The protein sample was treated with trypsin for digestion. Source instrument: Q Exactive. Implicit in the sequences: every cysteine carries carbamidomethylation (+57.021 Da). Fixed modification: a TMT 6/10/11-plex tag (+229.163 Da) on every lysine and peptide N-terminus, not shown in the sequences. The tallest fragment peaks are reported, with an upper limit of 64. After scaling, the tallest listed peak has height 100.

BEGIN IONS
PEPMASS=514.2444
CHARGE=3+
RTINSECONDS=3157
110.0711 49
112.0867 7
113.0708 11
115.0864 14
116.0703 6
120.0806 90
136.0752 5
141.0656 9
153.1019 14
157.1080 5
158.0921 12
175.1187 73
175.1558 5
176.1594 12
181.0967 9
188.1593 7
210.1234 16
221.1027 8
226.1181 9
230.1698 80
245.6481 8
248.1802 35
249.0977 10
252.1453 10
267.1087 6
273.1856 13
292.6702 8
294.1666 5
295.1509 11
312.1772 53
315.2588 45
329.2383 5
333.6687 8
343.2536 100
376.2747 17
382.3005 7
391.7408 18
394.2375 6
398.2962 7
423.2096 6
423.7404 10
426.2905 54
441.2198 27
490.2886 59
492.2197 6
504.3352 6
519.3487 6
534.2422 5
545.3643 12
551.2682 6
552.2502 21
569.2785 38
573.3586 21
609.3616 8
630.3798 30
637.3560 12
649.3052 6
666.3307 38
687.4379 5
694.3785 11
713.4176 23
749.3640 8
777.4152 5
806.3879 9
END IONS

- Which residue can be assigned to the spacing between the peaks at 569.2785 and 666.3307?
  Gap of 97.0522 observed, consistent with residue mass 97.0528 for proline (P).

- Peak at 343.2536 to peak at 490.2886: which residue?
  Here the gap is 147.0350, a match for methionine (M) with oxidation with its residue mass of 147.0354.

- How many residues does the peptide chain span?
  Residues: 10.

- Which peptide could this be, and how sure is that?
  * IM(+15.99)FGT(+79.97)PQEHR, 0.99

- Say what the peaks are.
  H immonium: 110.0711
R-NH3 immonium: 112.0867
F immonium: 120.0806
y1-H2O: 157.1080
y1-NH3: 158.0921
y1: 175.1187
PQ internal: 226.1181
tag ion: 230.1698
EH-H2O internal: 249.0977
EH internal: 267.1087
y2-H2O: 294.1666
y2-NH3: 295.1509
y2: 312.1772
a1: 315.2588
y5^2: 333.6687
b1: 343.2536
y3-H2O: 423.2096
b2-CH4SO: 426.2905
y3: 441.2198
b2: 490.2886
PQEH internal: 492.2197
y4-H2O: 551.2682
y4-NH3: 552.2502
y4: 569.2785
b3-CH4SO: 573.3586
a3: 609.3616
b4-CH4SO: 630.3798
b3: 637.3560
y5-NH3: 649.3052
y5: 666.3307
b4: 694.3785
y6-H3PO4: 749.3640
b5-H3PO4: 777.4152
y7-H3PO4: 806.3879

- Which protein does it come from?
  Nuclear receptor coactivator 5 (NCOA5, Q9HCD5), residues 270 to 279.

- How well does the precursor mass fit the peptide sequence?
  Calculated m/z 514.2442 implies an error of +0.4 ppm.

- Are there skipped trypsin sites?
  No, none.

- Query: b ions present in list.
  b1, b2, b3 and b4.